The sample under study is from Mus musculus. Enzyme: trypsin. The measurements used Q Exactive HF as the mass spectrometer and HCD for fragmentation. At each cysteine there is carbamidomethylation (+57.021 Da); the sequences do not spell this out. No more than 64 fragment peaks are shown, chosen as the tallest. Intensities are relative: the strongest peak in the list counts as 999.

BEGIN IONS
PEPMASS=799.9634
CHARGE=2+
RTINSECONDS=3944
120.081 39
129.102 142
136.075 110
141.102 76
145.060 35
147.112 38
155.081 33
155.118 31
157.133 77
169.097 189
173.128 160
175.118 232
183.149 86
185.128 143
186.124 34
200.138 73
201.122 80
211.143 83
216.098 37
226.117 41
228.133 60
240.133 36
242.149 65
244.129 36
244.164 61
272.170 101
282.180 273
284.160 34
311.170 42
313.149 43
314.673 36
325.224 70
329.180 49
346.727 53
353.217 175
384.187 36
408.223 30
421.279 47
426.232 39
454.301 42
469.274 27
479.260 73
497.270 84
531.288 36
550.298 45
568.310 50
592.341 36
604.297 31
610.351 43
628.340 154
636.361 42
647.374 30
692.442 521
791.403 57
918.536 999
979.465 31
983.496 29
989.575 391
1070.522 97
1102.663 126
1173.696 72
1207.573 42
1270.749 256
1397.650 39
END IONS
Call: LAGSPALAPEPPLIPR
Assignment confidence: 99%
Could also be: nothing close
Modifications: none
Formula: C74H123N19O20
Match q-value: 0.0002
Source protein: WD repeat-containing protein 81 (Wdr81, Q5ND34)
Organism: Mus musculus
Residues whose order the peaks leave open: L1-A2, P9-E10, P11-I14
Matched peaks: 175.12 -> y1, 272.17 -> y2, 692.44 -> y6, 918.54 -> y8, 989.58 -> y9, 1102.66 -> y10, 1173.70 -> y11, 1270.75 -> y12, 185.13 -> b2, 242.15 -> b3, 329.18 -> b4, 426.23 -> b5, 497.27 -> b6, 610.35 -> b7, 311.17 -> b4-H2O, 408.22 -> b5-H2O, 479.26 -> b6-H2O, 592.34 -> b7-H2O, 157.13 -> a2, 469.27 -> a6, 141.10 -> internal-PA-CO, 145.06 -> internal-GS, 169.10 -> internal-PA, 183.15 -> internal-PL-CO, 211.14 -> internal-PL, 216.10 -> internal-AGS, 282.18 -> internal-PAL, 313.15 -> internal-AGSP, 353.22 -> internal-PALA, 421.28 -> internal-PPLI, 647.37 -> internal-PEPPLI